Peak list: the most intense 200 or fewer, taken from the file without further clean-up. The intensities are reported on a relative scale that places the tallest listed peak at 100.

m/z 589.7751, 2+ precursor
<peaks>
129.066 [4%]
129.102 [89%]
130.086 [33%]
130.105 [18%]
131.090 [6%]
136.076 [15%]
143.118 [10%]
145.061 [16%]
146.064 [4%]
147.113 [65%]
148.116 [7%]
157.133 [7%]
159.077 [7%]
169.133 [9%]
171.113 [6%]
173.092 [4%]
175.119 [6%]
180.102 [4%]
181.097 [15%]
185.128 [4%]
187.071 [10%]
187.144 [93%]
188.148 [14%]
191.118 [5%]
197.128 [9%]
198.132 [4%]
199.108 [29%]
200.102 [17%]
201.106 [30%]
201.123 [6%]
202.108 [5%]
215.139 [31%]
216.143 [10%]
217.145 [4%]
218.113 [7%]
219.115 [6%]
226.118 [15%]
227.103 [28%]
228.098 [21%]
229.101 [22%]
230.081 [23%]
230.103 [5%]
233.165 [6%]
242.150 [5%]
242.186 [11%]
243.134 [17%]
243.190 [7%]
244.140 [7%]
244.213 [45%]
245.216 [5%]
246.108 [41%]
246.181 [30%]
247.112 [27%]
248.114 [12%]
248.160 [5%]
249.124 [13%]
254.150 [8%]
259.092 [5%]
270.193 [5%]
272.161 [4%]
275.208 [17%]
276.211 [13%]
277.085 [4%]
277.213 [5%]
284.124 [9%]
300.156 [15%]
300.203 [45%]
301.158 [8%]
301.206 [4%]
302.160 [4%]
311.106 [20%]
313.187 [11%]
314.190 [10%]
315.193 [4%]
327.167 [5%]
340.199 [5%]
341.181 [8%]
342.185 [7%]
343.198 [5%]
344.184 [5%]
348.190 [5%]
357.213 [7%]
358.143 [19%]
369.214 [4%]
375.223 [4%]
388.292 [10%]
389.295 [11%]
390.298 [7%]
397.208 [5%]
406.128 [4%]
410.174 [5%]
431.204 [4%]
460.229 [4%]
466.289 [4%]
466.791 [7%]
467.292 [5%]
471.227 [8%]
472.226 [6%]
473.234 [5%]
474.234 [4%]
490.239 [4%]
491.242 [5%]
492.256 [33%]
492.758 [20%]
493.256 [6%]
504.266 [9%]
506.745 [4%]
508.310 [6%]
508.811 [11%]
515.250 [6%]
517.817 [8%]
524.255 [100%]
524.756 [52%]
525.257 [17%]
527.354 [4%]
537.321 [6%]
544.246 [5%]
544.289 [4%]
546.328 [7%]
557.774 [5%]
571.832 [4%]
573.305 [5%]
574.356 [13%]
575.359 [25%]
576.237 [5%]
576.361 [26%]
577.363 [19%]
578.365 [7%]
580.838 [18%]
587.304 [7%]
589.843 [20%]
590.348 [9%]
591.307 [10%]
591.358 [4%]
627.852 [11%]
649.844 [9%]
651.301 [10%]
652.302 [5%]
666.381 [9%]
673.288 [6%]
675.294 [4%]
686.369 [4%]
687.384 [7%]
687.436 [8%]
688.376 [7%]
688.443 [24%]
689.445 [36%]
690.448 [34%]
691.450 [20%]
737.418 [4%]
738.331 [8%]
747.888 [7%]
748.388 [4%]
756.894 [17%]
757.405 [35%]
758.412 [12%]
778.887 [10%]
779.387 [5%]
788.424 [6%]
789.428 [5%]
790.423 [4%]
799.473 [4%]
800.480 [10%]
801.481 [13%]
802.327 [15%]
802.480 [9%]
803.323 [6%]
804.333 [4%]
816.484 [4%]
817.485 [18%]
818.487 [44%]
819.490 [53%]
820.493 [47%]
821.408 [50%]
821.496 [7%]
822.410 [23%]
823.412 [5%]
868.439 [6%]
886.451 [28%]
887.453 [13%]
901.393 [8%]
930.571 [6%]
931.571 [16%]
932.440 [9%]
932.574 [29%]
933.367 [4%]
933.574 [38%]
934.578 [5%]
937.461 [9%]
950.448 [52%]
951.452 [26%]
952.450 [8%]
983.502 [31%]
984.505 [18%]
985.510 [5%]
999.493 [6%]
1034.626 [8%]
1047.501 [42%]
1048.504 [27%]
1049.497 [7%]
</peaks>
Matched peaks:
129.102: y1-H2O
130.086: y1-NH3
130.105: y1-H2O isotope
131.090: y1-NH3 isotope
147.113: y1
148.116: y1 isotope
201.106: a2
202.108: a2 isotope
229.101: b2
230.103: b2 isotope
246.181: y2
284.124: internal PEG
300.156: internal EGL
357.213: y3-H2O
358.143: b3
375.223: y3
397.208: internal PEGL
406.128: internal M(ox)EE
492.256: y9-CH4SO²⁺
492.758: y9-CH4SO²⁺ isotope
493.256: y9-CH4SO²⁺ 2nd isotope
504.266: y4
515.250: y9-H2O²⁺
524.255: y9²⁺
524.756: y9²⁺ isotope
525.257: y9²⁺ 2nd isotope
544.246: internal PEGLM(ox)
557.774: p-CH4SO²⁺
587.304: y5-CH4SO
651.301: y5
652.302: y5 isotope
673.288: internal PEGLM(ox)E
757.405: y7-CH4SO
758.412: y7-CH4SO isotope
821.408: y7
822.410: y7 isotope
823.412: y7 2nd isotope
886.451: y8-CH4SO
887.453: y8-CH4SO isotope
932.440: y8-H2O
933.367: b8
950.448: y8
951.452: y8 isotope
952.450: y8 2nd isotope
983.502: y9-CH4SO
984.505: y9-CH4SO isotope
985.510: y9-CH4SO 2nd isotope
1047.501: y9
1048.504: y9 isotope
Candidate sequences:
- MPEGLM(ox)EEVK (high, 99%)
PTMs: oxidation on M6 | Elemental formula: C49H83N11O18S2 | Monoisotopic mass: 1177.5359 Da | Explained intensity: 37% | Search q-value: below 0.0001 | Residues the ladder does not order: G4-L5

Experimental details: The sample originates from Entamoeba histolytica HM-1:IMSS. Sample conditions: strain: HM-1:IMSS; material: trophozoites; genotype: empty vector (pEhEx-HA mock); treatment: DSP crosslinking; medium: BIS medium; extract: anti-HA co-immunoprecipitation eluate. Digested with trypsin. These spectra were measured on Orbitrap Fusion Lumos.